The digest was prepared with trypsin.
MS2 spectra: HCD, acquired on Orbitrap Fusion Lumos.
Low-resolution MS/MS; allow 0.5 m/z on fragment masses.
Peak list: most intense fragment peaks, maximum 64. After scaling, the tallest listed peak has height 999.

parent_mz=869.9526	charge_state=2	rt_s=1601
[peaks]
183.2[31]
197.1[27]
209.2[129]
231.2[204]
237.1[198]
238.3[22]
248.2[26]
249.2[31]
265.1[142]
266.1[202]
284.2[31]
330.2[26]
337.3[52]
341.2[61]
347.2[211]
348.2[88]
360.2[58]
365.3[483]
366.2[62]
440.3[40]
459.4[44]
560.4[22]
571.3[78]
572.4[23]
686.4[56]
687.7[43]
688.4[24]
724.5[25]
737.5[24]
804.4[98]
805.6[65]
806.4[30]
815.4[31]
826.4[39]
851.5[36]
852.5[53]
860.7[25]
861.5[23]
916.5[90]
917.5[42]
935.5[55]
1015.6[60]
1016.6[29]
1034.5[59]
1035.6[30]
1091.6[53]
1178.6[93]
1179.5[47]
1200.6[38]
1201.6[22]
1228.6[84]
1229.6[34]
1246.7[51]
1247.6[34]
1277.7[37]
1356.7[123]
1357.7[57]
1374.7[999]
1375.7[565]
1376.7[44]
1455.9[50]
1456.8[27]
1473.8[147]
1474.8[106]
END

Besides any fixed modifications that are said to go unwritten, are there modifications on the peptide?
No modification to report.

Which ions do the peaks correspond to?
248.2 -> b2-H2O; 249.2 -> b2-NH3; 266.1 -> b2; 284.2 -> y2; 337.3 -> a3; 341.2 -> y3; 347.2 -> b3-H2O; 365.3 -> b3; 366.2 -> b3 iso1; 440.3 -> y4; 571.3 -> y5; 572.4 -> y5 iso1; 686.4 -> y6; 724.5 -> b6; 737.5 -> y13^2; 815.4 -> y7; 916.5 -> y8; 917.5 -> y8 iso1; 1015.6 -> y9; 1016.6 -> y9 iso1; 1178.6 -> y10; 1179.5 -> y10 iso1; 1277.7 -> y11; 1356.7 -> y12-H2O; 1374.7 -> y12; 1375.7 -> y12 iso1; 1473.8 -> y13; 1474.8 -> y13 iso1

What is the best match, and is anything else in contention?
1. KHVPVYVTEDMVGHK	99%